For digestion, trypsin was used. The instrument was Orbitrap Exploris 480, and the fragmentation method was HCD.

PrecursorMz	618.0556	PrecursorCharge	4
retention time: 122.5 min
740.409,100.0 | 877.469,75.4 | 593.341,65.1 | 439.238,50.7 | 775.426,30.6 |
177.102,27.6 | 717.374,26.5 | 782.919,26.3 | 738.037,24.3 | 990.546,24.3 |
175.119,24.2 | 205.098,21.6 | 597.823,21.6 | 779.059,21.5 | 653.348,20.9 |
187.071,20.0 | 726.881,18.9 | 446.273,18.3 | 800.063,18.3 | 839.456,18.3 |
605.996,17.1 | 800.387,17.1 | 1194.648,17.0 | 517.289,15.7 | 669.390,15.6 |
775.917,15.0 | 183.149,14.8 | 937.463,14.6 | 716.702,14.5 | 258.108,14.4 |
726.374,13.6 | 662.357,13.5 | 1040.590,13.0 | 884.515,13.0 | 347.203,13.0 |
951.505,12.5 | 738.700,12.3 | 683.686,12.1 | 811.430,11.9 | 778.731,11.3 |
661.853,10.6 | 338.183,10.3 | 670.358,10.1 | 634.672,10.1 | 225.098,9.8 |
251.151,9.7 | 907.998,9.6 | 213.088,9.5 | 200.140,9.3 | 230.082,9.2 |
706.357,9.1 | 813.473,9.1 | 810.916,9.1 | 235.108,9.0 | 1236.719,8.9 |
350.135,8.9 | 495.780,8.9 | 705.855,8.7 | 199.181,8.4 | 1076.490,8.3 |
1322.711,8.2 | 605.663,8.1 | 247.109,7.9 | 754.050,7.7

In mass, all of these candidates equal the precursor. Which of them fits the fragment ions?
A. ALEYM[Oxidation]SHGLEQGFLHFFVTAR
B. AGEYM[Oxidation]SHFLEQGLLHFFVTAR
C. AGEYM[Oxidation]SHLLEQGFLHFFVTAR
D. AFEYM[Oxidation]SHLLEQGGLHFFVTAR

Select C (AGEYM[Oxidation]SHLLEQGFLHFFVTAR). Matched b and y ions stand at 17 for A, 18 for B, 24 for C and 10 for D.

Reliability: 99%
What each peak is: y1 +R at 175.119, y3 +TA at 347.203, y4 +V at 446.273, y5 +F at 593.341, y6 +F at 740.409, y7 +H at 877.469, y7 2+ at 439.238, y8 +L at 990.546, y8 2+ at 495.780, y10 +GF at 1194.648, y10 2+ at 597.823, y11 +Q at 1322.711, y11 2+ at 661.853, y12 2+ +E at 726.374, y13 2+ +L at 782.919, y14 2+ +L at 839.456, y15 2+ +H at 907.998, y15 3+ at 605.663, y16 2+ +S at 951.505, y16 3+ at 634.672, y17 3+ +M[Oxidation] at 683.686, y18 3+ +Y at 738.037, y20 3+ +GE at 800.063, b3 +AGE at 258.108, y11-NH3 2+ at 653.348, y12-H2O 2+ at 717.374, int. GF-CO at 177.102, int. GE at 187.071, int. GF at 205.098, int. SH at 225.098, int. HL at 251.151, int. SHL at 338.183, int. GEY at 350.135, y15 3+ isotope at 605.996, y11 2+ isotope at 662.357, y12 2+ isotope at 726.881